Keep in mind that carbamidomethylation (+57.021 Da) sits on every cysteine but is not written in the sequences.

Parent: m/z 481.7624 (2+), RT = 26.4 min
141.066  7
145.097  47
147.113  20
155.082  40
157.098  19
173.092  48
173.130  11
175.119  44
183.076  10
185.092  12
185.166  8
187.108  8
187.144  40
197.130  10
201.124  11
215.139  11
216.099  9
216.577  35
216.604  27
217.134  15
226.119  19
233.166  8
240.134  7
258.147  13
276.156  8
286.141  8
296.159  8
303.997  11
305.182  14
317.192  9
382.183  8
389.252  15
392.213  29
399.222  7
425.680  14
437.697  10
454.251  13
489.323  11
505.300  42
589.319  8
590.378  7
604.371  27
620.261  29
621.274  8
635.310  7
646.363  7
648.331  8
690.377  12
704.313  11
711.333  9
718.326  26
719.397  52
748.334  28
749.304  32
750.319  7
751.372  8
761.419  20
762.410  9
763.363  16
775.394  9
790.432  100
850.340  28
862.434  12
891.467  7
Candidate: ATADVISSAK (very high)
PTMs: none; Elemental formula: C40H71N11O16; Theoretical neutral mass: 961.5080 Da; Matched intensity: 40%; Backbone bonds with an ion: 7 of 9; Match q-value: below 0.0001; Source protein: Ankyrin 3 (ANK3, A0AAA9RXF1)
Identified fragments:
m/z 147.113: y1
m/z 305.182: y3
m/z 392.213: y4
m/z 505.300: y5
m/z 604.371: y6
m/z 719.397: y7
m/z 790.432: y8
m/z 173.092: b2
m/z 201.124: y2-NH3
m/z 155.082: b2-H2O
m/z 226.119: b3-H2O
m/z 145.097: a2
m/z 286.141: int. ADV
m/z 399.222: int. ADVI
Apparently also in the isolation window: SPPGLCNM(+15.99)YQDGHHAAR, 4+, precursor 482.46. Ions: y1 175.119, b2 185.092, y3 317.192, y4 454.251, y6 648.331, y7 763.363

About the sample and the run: The sample comes from Bos taurus. Tissue homogenised with beads, protein extracted and digested with the PreOmics iST kit; peptides in 3% acetonitrile/0.1% formic acid analysed by label-free nanoLC-MS/MS on an M-Class UPLC coupled to a Q Exactive HF-X; MaxQuant/Andromeda search. Sample conditions: material: hypothalamic arcuate nucleus. Proteolysis was carried out with trypsin. Peptides were fragmented with HCD.